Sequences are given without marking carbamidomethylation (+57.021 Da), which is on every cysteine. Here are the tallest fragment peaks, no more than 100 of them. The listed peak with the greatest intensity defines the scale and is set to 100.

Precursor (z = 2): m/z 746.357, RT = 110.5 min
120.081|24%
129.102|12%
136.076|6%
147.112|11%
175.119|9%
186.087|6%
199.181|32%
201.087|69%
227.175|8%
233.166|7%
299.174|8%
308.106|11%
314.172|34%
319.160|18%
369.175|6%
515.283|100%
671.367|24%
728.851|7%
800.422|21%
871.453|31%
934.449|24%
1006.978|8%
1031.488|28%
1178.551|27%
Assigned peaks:
120.081 immonium F
129.102 y1-H2O
147.112 y1
201.087 b2
308.106 internal FC
314.172 b3
319.160 y3
369.175 internal PVGD
515.283 y5
671.367 y7
800.422 y8
871.453 y9
1031.488 y10
1178.551 y11
Sequence: AEIFCAEGVPVGDK
Confidence: 0.99
Modified residues: only the fixed ones | Monoisotopic mass: 1490.7075 Da | Share of listed intensity explained: 79% | Cleavages seen: 9 of 13 | Protein match: Phosphoadenosine-phosphosulphate reductase (THAPSDRAFT_24887, B8CCL3) | Position in protein: 144-157 | Observed mass: 1490.699 Da

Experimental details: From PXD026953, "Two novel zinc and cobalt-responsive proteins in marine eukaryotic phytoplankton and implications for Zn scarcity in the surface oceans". Sample details: organism: Thalassiosira pseudonana; strain: CCMP1335; material: whole cells; treatment: zinc added (no cobalt); time: log phase; medium: EDTA-buffered trace metal seawater medium. Enzyme used for proteolysis: trypsin. The measurements were made on Q Exactive.